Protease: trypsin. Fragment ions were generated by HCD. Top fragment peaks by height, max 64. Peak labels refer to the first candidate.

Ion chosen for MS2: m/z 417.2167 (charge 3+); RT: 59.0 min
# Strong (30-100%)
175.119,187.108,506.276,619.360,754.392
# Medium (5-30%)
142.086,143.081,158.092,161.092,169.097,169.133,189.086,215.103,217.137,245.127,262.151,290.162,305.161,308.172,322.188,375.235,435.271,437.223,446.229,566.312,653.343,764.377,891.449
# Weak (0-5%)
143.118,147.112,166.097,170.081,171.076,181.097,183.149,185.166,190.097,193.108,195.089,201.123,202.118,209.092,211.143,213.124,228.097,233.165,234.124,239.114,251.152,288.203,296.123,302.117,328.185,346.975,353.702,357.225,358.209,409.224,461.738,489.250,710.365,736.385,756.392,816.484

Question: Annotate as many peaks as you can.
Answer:
175.119  y(1) +R
322.188  y(2) +F
435.271  y(3) +L
566.312  y(4) +M
653.343  y(5) +S
754.392  y(6) +T
891.449  y(7) +H
446.229  y(7) 2+
189.086  b(2) +ST
158.092  y(1)-NH3
305.161  y(2)-NH3
736.385  y(6)-H2O
437.223  y(7)-H2O 2+
171.076  b(2)-H2O
228.097  b(3)-H2O
161.092  a(2)
308.172  int. GLH

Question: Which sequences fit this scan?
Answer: STGLHTSMLFR
Reliability: 0.99
Probably co-isolated: DVLMISR, charge 2, m/z 417.23; its peaks: b(2) 215.103, y(2) 262.151, b(3) 328.185, y(3) 375.235, y(4) 506.276, y(5) 619.360